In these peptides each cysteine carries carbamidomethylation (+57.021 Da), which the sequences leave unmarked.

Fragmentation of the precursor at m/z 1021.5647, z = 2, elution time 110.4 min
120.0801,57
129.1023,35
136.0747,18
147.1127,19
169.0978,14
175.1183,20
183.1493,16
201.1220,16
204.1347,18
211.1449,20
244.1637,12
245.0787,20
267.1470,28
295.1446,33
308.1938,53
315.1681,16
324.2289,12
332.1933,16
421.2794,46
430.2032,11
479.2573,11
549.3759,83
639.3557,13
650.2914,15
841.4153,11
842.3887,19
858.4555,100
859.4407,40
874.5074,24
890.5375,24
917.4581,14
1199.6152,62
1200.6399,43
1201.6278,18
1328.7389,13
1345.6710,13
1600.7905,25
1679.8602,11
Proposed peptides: {"FFPPILKPMLPPNAFQGK": 0.90}
Elemental formula: C101H152N22O21S
Calculated mass: 2041.1223 Da
Precursor mass error: -3.7 ppm
Share of listed intensity explained: 56%
Cleavages seen: 7 of 17
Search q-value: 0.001
From protein: 2,4-dienoyl-CoA reductase [(3E)-enoyl-CoA-producing], mitochondrial (Decr1, Q64591)
Position in protein: 43-60
Residues whose order the peaks leave open: P3-K7, P8-L10, P11-A14
Fragment assignments: 120.08 imm. F; 129.10 y1-H2O; 147.11 y1; 204.13 y2; 267.15 a2; 295.14 b2; 315.17 y3-NH3; 324.23 internal-PIL; 332.19 y3; 421.28 internal-PPIL; 479.26 y4; 549.38 internal-PPILK; 841.42 y8-NH3; 858.46 y8; 874.51 y16^2; 1199.62 y11

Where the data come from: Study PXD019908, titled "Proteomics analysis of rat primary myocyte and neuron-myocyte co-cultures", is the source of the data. The analysed material came from Rattus norvegicus. The protease here was trypsin. Instrument | Q Exactive.